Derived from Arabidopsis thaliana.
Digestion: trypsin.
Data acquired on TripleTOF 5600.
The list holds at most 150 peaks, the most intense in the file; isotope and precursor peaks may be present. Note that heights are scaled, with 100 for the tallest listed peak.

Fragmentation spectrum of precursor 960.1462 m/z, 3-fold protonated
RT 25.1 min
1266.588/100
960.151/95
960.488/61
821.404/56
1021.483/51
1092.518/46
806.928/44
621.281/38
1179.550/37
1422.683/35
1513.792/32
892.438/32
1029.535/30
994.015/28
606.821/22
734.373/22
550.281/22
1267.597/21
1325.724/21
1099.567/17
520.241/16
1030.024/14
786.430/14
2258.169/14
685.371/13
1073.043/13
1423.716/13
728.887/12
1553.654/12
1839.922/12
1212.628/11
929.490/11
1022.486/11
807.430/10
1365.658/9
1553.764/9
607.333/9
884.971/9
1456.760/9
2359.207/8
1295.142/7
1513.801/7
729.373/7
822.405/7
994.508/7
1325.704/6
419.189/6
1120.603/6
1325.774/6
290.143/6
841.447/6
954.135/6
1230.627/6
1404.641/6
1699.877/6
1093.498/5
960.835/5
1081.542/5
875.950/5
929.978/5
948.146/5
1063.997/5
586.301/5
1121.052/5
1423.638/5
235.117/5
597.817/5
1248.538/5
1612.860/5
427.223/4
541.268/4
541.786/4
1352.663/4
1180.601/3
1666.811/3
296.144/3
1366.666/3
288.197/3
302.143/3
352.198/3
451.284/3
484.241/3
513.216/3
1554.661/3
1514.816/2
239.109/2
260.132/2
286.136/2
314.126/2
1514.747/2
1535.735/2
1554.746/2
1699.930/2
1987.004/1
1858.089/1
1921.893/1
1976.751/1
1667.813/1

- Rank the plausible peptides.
  1. HPTHLVTPSEILMGVSSAEASITTEDR (confident)

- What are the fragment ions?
  y12+ 1266.588, p+++ 960.151, p+++ isotope 960.488, y7+ 821.404, y9+ 1021.483, y10+ 1092.518, b15++ 806.928, y5+ 621.281, y11+ 1179.550, y14+ 1422.683, b14+ 1513.792, y8+ 892.438, b20++ 1029.535, b19++ 994.015, b11++ 606.821, y6+ 734.373, b10++ 550.281, y12+ isotope 1267.597, b12+ 1325.724, b10+ 1099.567, y4+ 520.241, b7+ 786.430, b22+ 2258.169, b6+ 685.371, b21++ 1073.043, b13++ 728.887, b18-H2O+ 1839.922, b11+ 1212.628, b18++ 929.490, y9+ isotope 1022.486, b15++ isotope 807.430, y13+ 1365.658, b17-H2O++ 884.971, b13+ 1456.760, b23+ 2359.207, b25++ 1295.142, y7+ isotope 822.405, y3+ 419.189, y2+ 290.143, b16-H2O++ 841.447, p-H2O+++ 954.135, b24++ 1230.627, y14-H2O+ 1404.641, b16+ 1699.877, b10-H2O+ 1081.542, b5+ 586.301, b2+ 235.117, b11-H2O++ 597.817, b15+ 1612.860, int. PSEI 427.223, b10-H2O++ 541.268, b26++ 1352.663, y16+ 1666.811, y13+ isotope 1366.666, y5-H2O++ 302.143, int. THL 352.198, y15-H2O+ 1535.735, b19+ 1987.004, y16+ isotope 1667.813

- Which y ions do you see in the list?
  y2, y3, y4, y5, y6, y7, y8, y9, y10, y11, y12, y13, y14 and y16.